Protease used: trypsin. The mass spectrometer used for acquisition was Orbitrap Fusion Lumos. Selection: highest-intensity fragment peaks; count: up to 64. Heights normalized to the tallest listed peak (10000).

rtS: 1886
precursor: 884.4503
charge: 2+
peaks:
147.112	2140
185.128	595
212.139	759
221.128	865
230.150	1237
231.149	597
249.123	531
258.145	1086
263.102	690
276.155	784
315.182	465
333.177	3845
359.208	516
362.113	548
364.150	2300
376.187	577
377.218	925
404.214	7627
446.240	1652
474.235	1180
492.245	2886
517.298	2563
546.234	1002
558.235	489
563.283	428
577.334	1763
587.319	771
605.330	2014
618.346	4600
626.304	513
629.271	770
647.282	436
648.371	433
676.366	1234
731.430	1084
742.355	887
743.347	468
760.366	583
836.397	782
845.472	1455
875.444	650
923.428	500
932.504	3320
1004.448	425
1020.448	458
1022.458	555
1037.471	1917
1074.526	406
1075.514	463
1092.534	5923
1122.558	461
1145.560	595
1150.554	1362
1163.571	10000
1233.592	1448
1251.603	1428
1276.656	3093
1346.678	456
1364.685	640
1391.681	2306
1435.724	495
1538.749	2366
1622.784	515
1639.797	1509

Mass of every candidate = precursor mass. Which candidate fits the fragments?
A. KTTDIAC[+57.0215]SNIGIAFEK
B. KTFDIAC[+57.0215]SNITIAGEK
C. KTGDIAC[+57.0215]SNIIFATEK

The answer is B. For the b and y ions, the match counts are 5 for A, 28 for B and 6 for C.

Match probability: 99%
Identified fragments:
* 1163.571 = y11
* 404.214 = y4
* 1092.534 = y10
* 618.346 = y6
* 333.177 = y3
* 932.504 = y9
* 1276.656 = y12
* 492.245 = b4
* 517.298 = y5
* 1538.749 = y14
* 1391.681 = y13
* 364.150 = int(TFD)
* 147.112 = y1
* 605.330 = b5
* 1037.471 = b9
* 577.334 = a5
* 1639.797 = y15
* 845.472 = y8
* 1233.592 = b11-H2O
* 1251.603 = b11
* 1150.554 = b10
* 230.150 = b2
* 676.366 = b6
* 474.235 = b4-H2O
* 258.145 = y2-H2O
* 731.430 = y7
* 377.218 = b3
* 221.128 = int(TF-CO)
* 276.155 = y2
* 836.397 = b7
* 587.319 = b5-H2O
* 212.139 = b2-H2O
* 263.102 = int(FD)
* 875.444 = precursor-H2O²⁺
* 1364.685 = b12
* 1145.560 = y11-H2O
* 185.128 = int(IA)
* 376.187 = int(FDI)
* 362.113 = int(C[+57.0215]SN)
* 249.123 = int(TF)
* 359.208 = b3-H2O
* 1622.784 = y15-NH3
* 626.304 = b11²⁺
* 923.428 = b8
* 1435.724 = b13
* 1075.514 = y10-NH3
* 1122.558 = a10
* 1020.448 = b9-NH3
* 1346.678 = b12-H2O
* 648.371 = a6
* 1074.526 = y10-H2O